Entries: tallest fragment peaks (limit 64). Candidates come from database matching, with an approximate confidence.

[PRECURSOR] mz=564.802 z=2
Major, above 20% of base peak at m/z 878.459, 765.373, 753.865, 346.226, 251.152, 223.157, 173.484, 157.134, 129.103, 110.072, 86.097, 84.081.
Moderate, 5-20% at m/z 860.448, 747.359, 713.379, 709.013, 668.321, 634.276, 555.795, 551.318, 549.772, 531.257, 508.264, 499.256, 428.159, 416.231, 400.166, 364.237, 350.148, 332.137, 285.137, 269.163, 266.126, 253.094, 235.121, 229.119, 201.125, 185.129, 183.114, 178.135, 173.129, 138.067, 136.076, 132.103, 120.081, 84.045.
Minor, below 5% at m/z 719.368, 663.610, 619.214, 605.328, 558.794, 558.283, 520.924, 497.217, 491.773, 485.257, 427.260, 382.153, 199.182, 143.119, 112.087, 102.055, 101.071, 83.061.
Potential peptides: {"HIIPHDFHL": "99%"}
PTMs: none; Elemental formula: C54H77N15O12; Calculated monoisotopic mass: 1127.5876 Da; Cleavages seen: 7 of 8; Species: Homo sapiens; Precursor neutral mass: 1127.589 Da; Residues the ladder does not order: H1-I2
Assigned peaks: H immonium at 110.072 | L/I immonium at 86.097 | a2 at 223.157 | b2 at 251.152 | b3-H2O at 346.226 | y6 at 765.373 | y7 at 878.459 | int(PH) at 235.121 | y2 at 269.163 | F immonium at 120.081 | b3 at 364.237 | int(PHD) at 350.148 | b6 at 713.379 | parent-H2O^2 at 555.795 | int(FH) at 285.137 | int(HDF) at 400.166 | y5 at 668.321 | b7 at 860.448 | y1 at 132.103 | y3 at 416.231 | int(HD) at 253.094 | y6-H2O at 747.359 | b8^2 at 499.256 | int(PHDFH) at 634.276 | y4 at 531.257 | int(PHDF) at 497.217

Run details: The sample material stems from Homo sapiens. Undigested sample; no protease applied. Fragment spectra were generated by HCD and measured on Orbitrap Fusion.